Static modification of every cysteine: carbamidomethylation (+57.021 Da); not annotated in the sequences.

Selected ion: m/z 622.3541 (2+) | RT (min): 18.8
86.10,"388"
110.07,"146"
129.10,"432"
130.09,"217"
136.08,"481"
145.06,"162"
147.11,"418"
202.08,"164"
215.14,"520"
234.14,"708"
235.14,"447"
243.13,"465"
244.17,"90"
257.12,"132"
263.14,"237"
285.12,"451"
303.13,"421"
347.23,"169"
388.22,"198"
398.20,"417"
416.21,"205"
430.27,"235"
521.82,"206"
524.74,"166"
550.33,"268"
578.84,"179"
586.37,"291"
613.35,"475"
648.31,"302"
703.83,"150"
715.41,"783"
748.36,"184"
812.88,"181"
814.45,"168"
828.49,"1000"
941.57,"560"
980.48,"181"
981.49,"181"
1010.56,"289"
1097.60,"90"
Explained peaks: Imm-L/I (86.10) | y(1)-H2O (129.10) | y(1)-NH3 (130.09) | b(2) (145.06) | y(1) (147.11) | b(3) (202.08) | internal-TL (215.14) | y(2) (234.14) | internal-LE (243.13) | b(4)-H2O (285.12) | b(4) (303.13) | a(5) (388.22) | b(5)-H2O (398.20) | b(5) (416.21) | y(4) (430.27) | y(9)++ (521.82) | y(10)++ (550.33) | y(11)++ (578.84) | y(5) (586.37) | p-H2O++ (613.35) | y(6) (715.41) | b(8) (814.45) | y(7) (828.49) | y(8) (941.57) | b(10) (1010.56) | b(11) (1097.60)
Match: SGGTLLERPVSK
Conf.: firm, 99%
Formula: C53H94N16O18
Monoisotopic mass: 1242.6932 Da
Explained intensity: 76%
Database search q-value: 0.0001
Source protein: Indole-3-acetaldehyde oxidase (PSYICH_LOCUS2280, A0A9P0CKE7)
Location: 498-509
Species: Psylliodes chrysocephalus
Measured neutral mass: 1242.694 Da
Residues whose order the peaks leave open: P9-V10

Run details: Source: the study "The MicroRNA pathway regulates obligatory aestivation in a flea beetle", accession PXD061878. The sample comes from Psylliodes chrysocephalus. Experimental condition: material: whole body, adult females (pool of 4). The proteins were cleaved with trypsin. Instrument: Q Exactive; fragmentation: HCD.